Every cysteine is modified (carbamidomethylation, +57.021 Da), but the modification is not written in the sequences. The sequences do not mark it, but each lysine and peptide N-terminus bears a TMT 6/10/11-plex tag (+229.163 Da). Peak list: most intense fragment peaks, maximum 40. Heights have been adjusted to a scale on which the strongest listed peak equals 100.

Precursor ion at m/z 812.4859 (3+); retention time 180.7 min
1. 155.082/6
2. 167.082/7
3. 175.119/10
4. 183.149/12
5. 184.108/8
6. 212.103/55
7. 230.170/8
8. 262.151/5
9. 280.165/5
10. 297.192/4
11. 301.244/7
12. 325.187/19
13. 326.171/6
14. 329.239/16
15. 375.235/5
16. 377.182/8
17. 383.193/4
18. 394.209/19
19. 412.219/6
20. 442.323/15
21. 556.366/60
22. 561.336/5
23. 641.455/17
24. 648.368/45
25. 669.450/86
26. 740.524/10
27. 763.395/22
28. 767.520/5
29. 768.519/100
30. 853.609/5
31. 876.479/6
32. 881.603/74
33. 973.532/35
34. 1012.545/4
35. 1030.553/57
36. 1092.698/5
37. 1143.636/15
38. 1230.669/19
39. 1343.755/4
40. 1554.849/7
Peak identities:
155.08: int(GP)
175.12: y1
184.11: int(PN-CO)
212.10: int(PN)
230.17: whole tag
262.15: y2
301.24: a1
325.19: int(LPN)
326.17: int(PID)
329.24: b1
375.24: y3
383.19: int(GPID)
412.22: int(PNLS)
442.32: b2
556.37: b3
561.34: y5
641.46: a4
648.37: y6
669.45: b4
740.52: a5
763.40: y7
768.52: b5
853.61: a6
876.48: y8
881.60: b6
973.53: y9
1012.55: y10-H2O
1030.55: y10
1092.70: b8
1143.64: y11
1230.67: y12
1343.76: y13
1554.85: y15
First choice: VLNLVLPNLSLGPIDSSVLSR
Estimated confidence: almost certain, 99%
Molecular formula: C107[13C]4H192N27[15N]O32
Calculated monoisotopic mass: 2434.4362 Da
Explained intensity: 92%
Bonds covered: 18 of 20
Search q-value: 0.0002
Protein: Monoglyceride lipase (MGLL, Q99685)
Protein positions: 166-186
Organism: Homo sapiens
Precursor neutral mass: 2434.436 Da
Residues whose order the peaks leave open: P7-N8, S17-V18

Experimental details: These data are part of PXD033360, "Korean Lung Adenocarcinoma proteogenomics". organism=Homo sapiens. Recorded for this sample: material: lung tissue; clinical group: never-smoker lung adenocarcinoma without EGFR or ALK alteration; extract: tryptic peptides, high-pH reversed-phase fraction, global proteome; fraction: 10. The proteins were cleaved with trypsin. Which instrument and fragmentation? Q Exactive and HCD.